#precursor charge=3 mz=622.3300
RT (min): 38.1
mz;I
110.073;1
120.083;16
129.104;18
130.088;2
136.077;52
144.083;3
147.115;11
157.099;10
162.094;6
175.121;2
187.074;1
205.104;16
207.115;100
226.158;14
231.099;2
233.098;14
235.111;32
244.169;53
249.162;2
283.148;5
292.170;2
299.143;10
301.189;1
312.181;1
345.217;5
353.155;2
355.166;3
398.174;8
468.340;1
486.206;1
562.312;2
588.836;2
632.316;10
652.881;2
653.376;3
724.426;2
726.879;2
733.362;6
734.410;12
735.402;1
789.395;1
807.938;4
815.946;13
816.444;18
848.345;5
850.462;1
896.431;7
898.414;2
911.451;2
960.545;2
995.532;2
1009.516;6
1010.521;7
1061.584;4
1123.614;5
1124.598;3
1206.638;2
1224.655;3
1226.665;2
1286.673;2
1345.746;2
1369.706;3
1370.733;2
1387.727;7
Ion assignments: 120.083 is F immonium, 129.104 is y1-H2O, 130.088 is y1-NH3, 136.077 is Y immonium, 147.115 is y1, 207.115 is a2, 226.158 is y2-H2O, 235.111 is b2, 244.169 is y2, 292.170 is YK internal, 345.217 is y3, 398.174 is b3, 588.836 is y10 2+, 652.881 is y11 2+, 734.410 is y12 2+, 815.946 is y13 2+, 816.444 is y13 2+ iso1
Best match: SFYYKLRAAEQYTPK (prob. 0.90)
Mods: none
Protein: Fatty acid synthase (FASN, P49327)
Protein positions: 2422-2436
Order not shown by the fragments: S1-F2, L6-Y12

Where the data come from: Taxonomy: Homo sapiens. Protease used: trypsin. Acquired with HCD fragmentation.